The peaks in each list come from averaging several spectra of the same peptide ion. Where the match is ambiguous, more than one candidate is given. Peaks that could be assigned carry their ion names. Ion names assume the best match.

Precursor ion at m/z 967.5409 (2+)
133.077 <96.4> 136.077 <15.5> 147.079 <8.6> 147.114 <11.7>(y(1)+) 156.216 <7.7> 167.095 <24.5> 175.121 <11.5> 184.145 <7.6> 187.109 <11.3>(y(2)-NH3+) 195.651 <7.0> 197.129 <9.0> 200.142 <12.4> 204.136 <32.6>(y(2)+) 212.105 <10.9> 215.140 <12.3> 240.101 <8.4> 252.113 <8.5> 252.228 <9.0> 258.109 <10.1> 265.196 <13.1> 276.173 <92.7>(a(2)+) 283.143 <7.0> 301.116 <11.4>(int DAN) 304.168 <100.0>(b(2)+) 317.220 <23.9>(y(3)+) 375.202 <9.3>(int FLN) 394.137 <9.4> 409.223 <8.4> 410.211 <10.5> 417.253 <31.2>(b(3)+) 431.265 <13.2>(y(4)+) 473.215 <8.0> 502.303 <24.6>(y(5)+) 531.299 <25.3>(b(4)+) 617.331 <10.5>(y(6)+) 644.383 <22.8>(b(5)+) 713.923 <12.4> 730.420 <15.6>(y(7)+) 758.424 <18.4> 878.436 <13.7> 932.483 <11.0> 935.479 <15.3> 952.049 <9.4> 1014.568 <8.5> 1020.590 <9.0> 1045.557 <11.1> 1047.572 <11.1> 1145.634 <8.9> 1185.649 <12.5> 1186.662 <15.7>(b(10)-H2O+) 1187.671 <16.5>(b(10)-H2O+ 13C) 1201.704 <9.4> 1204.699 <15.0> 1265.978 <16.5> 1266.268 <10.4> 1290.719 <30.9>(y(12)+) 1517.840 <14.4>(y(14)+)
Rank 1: [+57.0215]-VFLNIGDKFLLDANLGK [firm, 99%]
Modified residues: carbamidomethylation on the N-terminus
Formula: C90H144N22O25
Intensity explained: 50%
Cleavages seen: 11 of 16
From protein: Pyruvate kinase II (pykA, P21599)
Residues: 86-102
Organism: Escherichia coli
Residues the ladder does not order: V1-F2, G6-L10

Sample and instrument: The biological material was derived from Escherichia coli. Fragmented by HCD.